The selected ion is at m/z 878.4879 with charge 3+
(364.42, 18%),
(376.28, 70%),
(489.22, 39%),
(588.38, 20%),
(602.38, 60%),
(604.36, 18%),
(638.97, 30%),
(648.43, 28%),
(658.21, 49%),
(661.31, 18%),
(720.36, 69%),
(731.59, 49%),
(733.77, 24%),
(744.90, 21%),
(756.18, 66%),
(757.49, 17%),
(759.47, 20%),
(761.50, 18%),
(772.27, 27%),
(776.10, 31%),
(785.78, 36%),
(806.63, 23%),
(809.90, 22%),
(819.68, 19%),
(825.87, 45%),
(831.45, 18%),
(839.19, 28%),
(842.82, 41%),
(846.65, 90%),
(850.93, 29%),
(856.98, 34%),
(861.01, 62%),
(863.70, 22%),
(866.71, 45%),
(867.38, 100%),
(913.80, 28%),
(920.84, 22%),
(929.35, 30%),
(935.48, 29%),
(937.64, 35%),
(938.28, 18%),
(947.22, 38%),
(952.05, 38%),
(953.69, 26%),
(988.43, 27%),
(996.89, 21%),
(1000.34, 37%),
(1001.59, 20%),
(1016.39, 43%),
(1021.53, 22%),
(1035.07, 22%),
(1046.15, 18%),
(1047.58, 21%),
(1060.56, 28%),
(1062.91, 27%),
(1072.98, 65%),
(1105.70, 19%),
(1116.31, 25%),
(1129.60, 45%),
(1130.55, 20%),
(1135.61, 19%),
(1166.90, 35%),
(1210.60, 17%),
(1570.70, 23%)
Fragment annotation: y1 +K[+229.1629] (376.28), y3 +IL (602.38), y4 +E (731.59), y6 +GF (935.48), y14++ (938.28), b5 (759.47), b6 +S (846.65), b8 +TI (1060.56), b9++ +M[+15.9949] (604.36), b12 +SYI (1570.70), b12++ (785.78), b15++ +QGF (952.05), b16++ +E (1016.39), b17++ +I (1072.98), b18++ +L (1129.60), b10-H2O++ (638.97), b11-H2O++ (720.36), y2 or a3 (489.22)
Likeliest peptide: [+229.1629]-STVELSTIM[+15.9949]SYIQGFEILK[+229.1629] [firm]
Chemical formula: C114[13C]8H199N23[15N]2O36S
Calculated mass: 2632.4439 Da
Mass error: -0.8 ppm
Share of listed intensity explained: 36%
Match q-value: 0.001
Source protein: 6-phosphogluconate dehydrogenase, decarboxylating (PAPYR_3116, A0ABQ8UR16)
Location: 502-520
Observed mass: 2632.442 Da

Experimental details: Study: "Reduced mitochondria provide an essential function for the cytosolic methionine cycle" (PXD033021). Organism(s): Paratrimastix pyriformis. Experimental condition: material: cells; tmt channels: differential centrifugation subcellular fractions (LOPIT). Digestion: trypsin. The peptide ions were fragmented by CID; the mass spectrometer was Orbitrap Fusion. The fragment scans are low resolution (about ±0.5 m/z).